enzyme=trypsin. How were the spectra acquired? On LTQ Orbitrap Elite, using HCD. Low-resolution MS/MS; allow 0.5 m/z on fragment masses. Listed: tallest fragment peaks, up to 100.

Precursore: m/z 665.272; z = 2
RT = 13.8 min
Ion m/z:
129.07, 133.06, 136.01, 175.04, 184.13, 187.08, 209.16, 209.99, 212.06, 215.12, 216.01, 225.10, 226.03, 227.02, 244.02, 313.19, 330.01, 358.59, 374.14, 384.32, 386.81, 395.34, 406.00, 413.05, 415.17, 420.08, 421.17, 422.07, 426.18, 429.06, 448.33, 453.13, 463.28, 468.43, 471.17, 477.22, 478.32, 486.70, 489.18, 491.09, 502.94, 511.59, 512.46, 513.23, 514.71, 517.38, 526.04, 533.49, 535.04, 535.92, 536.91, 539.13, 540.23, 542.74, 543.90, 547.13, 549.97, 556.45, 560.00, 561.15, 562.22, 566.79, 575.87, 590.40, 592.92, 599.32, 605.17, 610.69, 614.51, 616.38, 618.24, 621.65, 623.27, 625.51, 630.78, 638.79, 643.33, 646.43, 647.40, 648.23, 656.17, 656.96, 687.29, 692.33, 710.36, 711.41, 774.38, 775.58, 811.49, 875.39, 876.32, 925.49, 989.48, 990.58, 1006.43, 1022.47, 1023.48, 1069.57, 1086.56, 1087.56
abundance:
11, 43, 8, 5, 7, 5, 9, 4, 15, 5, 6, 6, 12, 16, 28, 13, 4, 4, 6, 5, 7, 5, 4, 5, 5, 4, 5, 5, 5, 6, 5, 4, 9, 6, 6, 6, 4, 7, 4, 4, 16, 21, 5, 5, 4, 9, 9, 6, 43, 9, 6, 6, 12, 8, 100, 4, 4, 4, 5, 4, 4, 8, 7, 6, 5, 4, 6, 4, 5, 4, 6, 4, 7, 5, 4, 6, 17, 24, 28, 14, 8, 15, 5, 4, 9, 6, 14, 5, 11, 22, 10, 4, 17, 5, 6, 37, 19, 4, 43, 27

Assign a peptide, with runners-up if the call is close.
DQPNTSM[+15.9949]SRYD
Estimated probability: 0.99
Next best: n/a

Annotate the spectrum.
226.03 b2-H2O, 227.02 b2-NH3, 244.02 b2, 313.19 a3, 517.38 b9(2+), 535.04 y9-H2O(2+), 540.23 y4, 543.90 y9(2+), 643.33 b6, 687.29 y5, 774.38 y6, 775.58 y6 iso1, 875.39 y7, 876.32 y7 iso1, 989.48 y8, 990.58 y8 iso1, 1086.56 y9, 1087.56 y9 iso1

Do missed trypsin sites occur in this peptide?
No cut occurred after R9, so the count is 1.

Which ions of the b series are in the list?
b2, b6 and b9.

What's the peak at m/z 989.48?
The signal at m/z 989.48 corresponds to y8, namely the last 8 residues (NTSMSRYD), charge 1+.

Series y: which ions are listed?
y4, y5, y6, y7, y8 and y9.